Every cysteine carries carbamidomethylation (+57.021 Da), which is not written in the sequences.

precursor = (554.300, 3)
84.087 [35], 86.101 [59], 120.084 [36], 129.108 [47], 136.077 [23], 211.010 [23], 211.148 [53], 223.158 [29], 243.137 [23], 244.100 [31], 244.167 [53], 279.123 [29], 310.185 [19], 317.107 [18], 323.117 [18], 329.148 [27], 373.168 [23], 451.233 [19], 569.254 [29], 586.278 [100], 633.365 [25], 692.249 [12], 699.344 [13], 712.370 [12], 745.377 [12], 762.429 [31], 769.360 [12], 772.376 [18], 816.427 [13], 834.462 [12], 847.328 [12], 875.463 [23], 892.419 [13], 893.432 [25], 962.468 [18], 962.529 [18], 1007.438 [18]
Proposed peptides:
- KEDNVISLENFKPK (prob. 0.90)
Mods: none; Elemental formula: C74H121N19O24; Intensity explained: 40%; Protein match: Sensor histidine kinase FlgS (flgS, O25026); Residues: 32-45; Species: Helicobacter pylori
Annotation: 244.100 = b4²⁺, 244.167 = y2, 329.148 = int(DNV), 373.168 = b3, 569.254 = b5-NH3, 586.278 = b5, 633.365 = y5, 699.344 = b6, 745.377 = y6-NH3, 762.429 = y6, 769.360 = b7-NH3, 875.463 = y7, 962.529 = y8

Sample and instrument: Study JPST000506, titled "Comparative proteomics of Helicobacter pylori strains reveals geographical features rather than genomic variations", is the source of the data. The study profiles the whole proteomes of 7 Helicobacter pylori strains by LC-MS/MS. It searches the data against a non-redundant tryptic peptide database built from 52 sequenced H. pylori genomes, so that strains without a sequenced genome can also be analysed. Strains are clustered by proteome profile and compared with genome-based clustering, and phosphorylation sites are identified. Recorded for this sample: organism: Helicobacter pylori. Digestion protease: trypsin.